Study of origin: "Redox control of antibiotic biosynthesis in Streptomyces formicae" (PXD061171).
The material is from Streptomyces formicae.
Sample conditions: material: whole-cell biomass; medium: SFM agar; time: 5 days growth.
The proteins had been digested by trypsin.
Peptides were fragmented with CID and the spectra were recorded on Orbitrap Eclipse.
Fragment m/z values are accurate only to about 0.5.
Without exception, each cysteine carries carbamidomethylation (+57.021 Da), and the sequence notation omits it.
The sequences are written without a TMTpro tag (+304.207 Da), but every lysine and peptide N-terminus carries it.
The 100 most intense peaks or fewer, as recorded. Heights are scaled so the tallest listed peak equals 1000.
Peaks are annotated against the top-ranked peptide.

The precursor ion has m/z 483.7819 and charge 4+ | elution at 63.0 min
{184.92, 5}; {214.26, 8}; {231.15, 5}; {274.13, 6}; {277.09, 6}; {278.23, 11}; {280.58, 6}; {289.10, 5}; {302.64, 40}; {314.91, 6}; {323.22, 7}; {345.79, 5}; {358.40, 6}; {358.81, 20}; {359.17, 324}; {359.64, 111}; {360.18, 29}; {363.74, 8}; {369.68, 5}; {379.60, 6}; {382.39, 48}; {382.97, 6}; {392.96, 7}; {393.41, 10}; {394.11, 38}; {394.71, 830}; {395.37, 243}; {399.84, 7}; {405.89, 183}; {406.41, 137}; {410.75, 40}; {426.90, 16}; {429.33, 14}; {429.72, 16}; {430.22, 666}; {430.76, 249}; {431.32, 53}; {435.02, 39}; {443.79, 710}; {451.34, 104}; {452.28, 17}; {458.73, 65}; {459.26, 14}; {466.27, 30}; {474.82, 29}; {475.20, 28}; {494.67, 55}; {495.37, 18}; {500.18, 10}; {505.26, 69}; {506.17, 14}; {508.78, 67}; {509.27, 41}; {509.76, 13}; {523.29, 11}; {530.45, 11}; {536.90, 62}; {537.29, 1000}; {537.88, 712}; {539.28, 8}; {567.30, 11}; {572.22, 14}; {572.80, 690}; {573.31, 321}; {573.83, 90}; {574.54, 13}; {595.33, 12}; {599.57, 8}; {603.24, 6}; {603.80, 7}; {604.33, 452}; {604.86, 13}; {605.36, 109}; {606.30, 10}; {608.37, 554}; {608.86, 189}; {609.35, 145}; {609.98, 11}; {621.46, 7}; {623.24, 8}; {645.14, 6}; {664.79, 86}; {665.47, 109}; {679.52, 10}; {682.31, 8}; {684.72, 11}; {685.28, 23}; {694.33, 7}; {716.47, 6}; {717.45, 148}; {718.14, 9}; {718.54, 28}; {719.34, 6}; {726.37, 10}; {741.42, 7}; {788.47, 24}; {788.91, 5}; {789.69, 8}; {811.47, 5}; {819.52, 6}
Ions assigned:
y7++: 537.29
y10+++: 443.79
y8++: 572.80
b6++: 430.22
y9++: 608.37
b3: 604.33
y9+++: 405.89
b4: 717.45
y1: 451.34
y10++: 664.79
b2: 505.26
y6++: 508.78
b7++: 458.73
y8+++: 382.39
b5: 788.47
y1 isotope: 452.28
b2 isotope: 506.17
Potential peptides:
1) EAVLAAGEEHGLK - 99%
Modifications: only the fixed ones | Theoretical neutral mass: 1931.0973 Da | Mass error: +0.6 ppm | Share of listed intensity explained: 52% | Bonds covered: 7 of 12 | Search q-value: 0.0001 | Species: Streptomyces formicae | Observed mass: 1931.098 Da | Residues whose order the peaks leave open: E1-A2, E8-L12